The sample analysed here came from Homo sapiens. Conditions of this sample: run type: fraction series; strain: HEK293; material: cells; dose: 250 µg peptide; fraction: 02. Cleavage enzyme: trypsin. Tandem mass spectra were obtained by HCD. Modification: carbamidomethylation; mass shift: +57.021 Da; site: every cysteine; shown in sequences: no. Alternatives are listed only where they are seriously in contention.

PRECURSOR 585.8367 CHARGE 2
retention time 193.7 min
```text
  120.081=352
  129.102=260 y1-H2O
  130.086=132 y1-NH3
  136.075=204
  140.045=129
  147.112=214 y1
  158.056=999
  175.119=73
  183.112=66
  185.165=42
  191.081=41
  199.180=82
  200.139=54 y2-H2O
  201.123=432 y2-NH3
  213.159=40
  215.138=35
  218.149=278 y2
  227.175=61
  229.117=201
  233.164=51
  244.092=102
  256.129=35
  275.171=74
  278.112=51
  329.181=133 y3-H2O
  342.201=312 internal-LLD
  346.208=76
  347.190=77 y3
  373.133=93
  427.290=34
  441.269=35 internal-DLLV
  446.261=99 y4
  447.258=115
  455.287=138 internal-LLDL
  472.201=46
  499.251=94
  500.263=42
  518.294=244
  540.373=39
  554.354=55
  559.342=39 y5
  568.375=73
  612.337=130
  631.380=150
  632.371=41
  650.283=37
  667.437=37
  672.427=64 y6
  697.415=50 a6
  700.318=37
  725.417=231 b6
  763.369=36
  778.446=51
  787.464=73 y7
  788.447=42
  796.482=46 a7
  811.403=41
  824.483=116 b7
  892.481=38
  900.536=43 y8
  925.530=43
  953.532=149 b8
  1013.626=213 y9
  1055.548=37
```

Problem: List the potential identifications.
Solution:
#1 [+42.0106]-DLLDLLVEAK (0.90)

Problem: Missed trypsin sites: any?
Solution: Missed sites: 0.

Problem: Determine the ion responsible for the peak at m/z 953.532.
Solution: The peak at m/z 953.532 is the ion b8, which here means the first 8 residues (DLLDLLVE), charge 1+.

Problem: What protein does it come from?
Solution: ATP-dependent RNA helicase DDX3X (DDX3X, O00571), residues 555 to 564 (other genes whose proteins hold it: 1).

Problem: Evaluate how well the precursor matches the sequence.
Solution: We calculate m/z 585.8345, so the error is +3.8 ppm.